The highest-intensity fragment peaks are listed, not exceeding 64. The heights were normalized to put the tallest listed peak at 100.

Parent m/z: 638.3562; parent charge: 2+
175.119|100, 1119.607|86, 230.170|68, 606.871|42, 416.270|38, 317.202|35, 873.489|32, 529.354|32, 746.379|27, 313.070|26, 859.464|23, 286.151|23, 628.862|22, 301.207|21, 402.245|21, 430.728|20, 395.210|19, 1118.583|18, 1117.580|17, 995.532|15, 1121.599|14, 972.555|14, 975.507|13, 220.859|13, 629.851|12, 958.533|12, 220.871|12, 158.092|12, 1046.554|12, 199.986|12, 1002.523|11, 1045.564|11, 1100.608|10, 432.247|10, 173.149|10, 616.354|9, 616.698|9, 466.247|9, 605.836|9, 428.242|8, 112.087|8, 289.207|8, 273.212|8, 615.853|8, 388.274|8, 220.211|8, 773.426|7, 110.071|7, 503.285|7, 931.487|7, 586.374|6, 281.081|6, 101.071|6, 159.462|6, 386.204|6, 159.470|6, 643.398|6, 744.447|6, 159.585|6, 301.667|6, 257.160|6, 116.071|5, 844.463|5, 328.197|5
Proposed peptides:
- [TMT6plex]-AMANTAAAAVR (99%)
Mods: a TMT 6/10/11-plex tag on the N-terminus
Chemical formula: C50[13C]4H95N16[15N]O16S
Calculated monoisotopic mass: 1274.6968 Da
Error: +0.8 ppm
Bonds covered: 6 of 10
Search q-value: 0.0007
Measured neutral mass: 1274.698 Da
Peptide ends: one end was not made by the enzyme
Residues whose order the peaks leave open: N4-A8
Assignments: 175.119 = y(1), 773.426 = y(8), 844.463 = y(9), 975.507 = y(10), 301.207 = b(1), 432.247 = b(2), 503.285 = b(3), 931.487 = b(8), 1002.523 = b(9), 158.092 = y(1)-NH3, 257.160 = y(2)-NH3, 328.197 = y(3)-NH3, 273.212 = a(1), 112.087 = imm R-NH3, 230.170 = intact tag

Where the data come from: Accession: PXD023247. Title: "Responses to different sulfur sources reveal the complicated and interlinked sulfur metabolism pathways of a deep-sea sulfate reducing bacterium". The specimen is from Oceanidesulfovibrio marinus. The sample: run type: fraction series; strain: CS1; material: cells. The protease here was trypsin. MS instrument: Q Exactive Plus | fragmentation: HCD.